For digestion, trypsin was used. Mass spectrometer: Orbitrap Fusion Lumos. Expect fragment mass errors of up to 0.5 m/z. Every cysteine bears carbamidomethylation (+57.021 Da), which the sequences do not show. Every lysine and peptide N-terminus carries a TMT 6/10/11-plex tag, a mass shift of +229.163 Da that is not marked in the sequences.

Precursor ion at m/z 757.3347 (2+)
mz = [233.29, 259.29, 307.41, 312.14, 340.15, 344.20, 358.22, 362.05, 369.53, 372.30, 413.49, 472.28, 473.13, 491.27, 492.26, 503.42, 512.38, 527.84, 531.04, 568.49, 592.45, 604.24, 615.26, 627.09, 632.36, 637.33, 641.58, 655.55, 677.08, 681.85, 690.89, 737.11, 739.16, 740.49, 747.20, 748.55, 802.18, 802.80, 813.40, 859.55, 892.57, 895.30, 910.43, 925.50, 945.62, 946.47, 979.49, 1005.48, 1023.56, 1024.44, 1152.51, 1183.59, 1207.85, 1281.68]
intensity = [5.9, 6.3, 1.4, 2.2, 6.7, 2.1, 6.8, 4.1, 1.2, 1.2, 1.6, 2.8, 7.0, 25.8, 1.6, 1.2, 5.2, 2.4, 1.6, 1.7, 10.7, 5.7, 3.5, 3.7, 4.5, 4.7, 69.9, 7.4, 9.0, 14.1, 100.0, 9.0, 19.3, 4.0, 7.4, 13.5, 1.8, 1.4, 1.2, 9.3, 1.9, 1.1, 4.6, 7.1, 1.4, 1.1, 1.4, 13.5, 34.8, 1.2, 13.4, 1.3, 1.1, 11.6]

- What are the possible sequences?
  GGS[Phospho]GSGPTIEEVD (very likely)

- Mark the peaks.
  233.29 is y(2), 362.05 is y(3), 491.27 is y(4), 604.24 is y(5), 859.55 is y(8), 655.55 is b(5), 910.43 is b(8), 1023.56 is b(9), 1152.51 is b(10), 1281.68 is b(11), 473.13 is y(4)-H2O, 413.49 is b(3)-H3PO4, 637.33 is b(5)-H2O, 925.50 is b(9)-H3PO4, 1005.48 is b(9)-H2O, 1183.59 is b(11)-H3PO4, 259.29 is a(1), 748.55 is precursor-H2O^2, 492.26 is y(4) iso1, 1024.44 is b(9) iso1